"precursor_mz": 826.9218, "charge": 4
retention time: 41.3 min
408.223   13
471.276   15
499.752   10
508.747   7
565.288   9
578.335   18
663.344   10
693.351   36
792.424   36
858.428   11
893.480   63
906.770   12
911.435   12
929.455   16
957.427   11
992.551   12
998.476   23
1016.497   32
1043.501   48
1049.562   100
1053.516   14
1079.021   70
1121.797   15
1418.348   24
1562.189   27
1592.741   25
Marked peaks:
408.223 → y3 +FNK
578.335 → y5 +GL
693.351 → y6 +D
792.424 → y7 +V
893.480 → y8 +T
992.551 → y9 +V
1049.562 → y10 +G
858.428 → b8
929.455 → b9 +A
1016.497 → b10 +S
508.747 → b10^2+
565.288 → b11^2+ +L
1043.501 → b20^2+
1079.021 → b21^2+ +A
1053.516 → b31^3+
911.435 → b9-H2O
998.476 → b10-H2O
499.752 → b10-H2O^2+
ID: LSEKEAEAASLAEDAQQKADAVGVTVDGLFNK
Estimated probability: 90%
Modified residues: none | Monoisotopic mass: 3303.6470 Da | Error: +3.3 ppm | Intensity explained: 79% | Backbone bonds with an ion: 14 of 31 | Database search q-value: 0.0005 | Precursor neutral mass: 3303.658 Da

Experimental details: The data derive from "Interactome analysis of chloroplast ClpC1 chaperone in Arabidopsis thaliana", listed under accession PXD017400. In terms of species, the sample is from Arabidopsis thaliana. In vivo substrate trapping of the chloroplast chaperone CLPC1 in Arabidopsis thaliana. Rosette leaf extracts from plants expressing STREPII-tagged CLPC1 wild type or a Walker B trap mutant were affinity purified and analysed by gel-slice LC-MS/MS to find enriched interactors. The sample: material: rosette leaf, StrepTactin affinity eluate. Cleaved with trypsin. The peptides were measured on Q Exactive.